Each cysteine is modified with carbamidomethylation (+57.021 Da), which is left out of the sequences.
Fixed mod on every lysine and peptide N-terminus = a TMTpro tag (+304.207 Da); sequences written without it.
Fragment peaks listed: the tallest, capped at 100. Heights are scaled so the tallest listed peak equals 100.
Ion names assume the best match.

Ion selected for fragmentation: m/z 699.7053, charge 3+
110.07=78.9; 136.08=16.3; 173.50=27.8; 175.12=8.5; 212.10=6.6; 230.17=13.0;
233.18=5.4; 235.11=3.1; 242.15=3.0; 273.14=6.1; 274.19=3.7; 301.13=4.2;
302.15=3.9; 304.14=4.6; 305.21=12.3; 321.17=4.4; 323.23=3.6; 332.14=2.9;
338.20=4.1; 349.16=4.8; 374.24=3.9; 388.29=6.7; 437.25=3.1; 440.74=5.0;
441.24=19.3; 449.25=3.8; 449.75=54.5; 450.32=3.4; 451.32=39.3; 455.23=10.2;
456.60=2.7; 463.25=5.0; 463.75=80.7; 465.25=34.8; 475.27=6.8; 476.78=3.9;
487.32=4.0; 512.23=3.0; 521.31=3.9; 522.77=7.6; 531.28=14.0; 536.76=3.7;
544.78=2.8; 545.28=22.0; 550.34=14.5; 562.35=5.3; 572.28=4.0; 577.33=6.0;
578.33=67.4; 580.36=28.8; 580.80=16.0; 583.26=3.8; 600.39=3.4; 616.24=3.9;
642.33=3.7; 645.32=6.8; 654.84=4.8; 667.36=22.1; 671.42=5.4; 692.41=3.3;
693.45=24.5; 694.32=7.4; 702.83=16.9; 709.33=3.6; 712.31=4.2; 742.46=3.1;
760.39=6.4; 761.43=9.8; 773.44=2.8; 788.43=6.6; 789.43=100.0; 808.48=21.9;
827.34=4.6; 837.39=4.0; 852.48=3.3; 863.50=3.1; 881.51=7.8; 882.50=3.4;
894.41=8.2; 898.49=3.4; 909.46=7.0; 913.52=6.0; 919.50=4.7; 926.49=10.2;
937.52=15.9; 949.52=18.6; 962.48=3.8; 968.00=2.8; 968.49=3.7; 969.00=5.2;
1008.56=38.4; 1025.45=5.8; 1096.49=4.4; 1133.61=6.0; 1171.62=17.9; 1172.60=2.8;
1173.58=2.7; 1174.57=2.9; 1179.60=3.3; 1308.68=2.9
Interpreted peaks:
mz,ion
451.32,y1+
580.36,y2+
693.45,y3+
808.48,y4+
937.52,y5+
1008.56,y6+
1171.62,y7+
1308.68,y8+
654.84,y8++
760.39,y10++
465.25,b1+
578.33,b2+
789.43,b4+
926.49,b5+
463.75,b5++
545.28,b6++
580.80,b7++
645.32,b8++
702.83,b9++
562.35,y2-H2O+
919.50,y5-H2O+
909.46,b5-NH3+
455.23,b5-NH3++
536.76,b6-NH3++
572.28,b7-NH3++
694.32,b9-NH3++
437.25,a1+
550.34,a2+
761.43,a4+
898.49,a5+
212.10,internal PN
235.11,internal YA
273.14,internal HY-CO
301.13,internal HY
349.16,internal PNH
512.23,internal PNHY
583.26,internal PNHYA
712.31,internal PNHYAE
110.07,imm(H)
136.08,imm(Y)
305.21,tag ion
Top candidate: CIPNHYAEDLEK
Certainty: confident, 99%
Also possible: n/a
Error: +4.0 ppm | Explained intensity: 66% | Cleavages seen: 10 of 11 | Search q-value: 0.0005 | Protein's organism: Mus musculus | Cleavage: one end was not made by the enzyme | Order taken from the database: P3-N4

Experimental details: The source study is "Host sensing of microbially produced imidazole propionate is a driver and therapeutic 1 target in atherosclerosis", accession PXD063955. Taxon: Mus musculus. Digest: trypsin. Peptides were fragmented with HCD and the spectra were recorded on Orbitrap Fusion.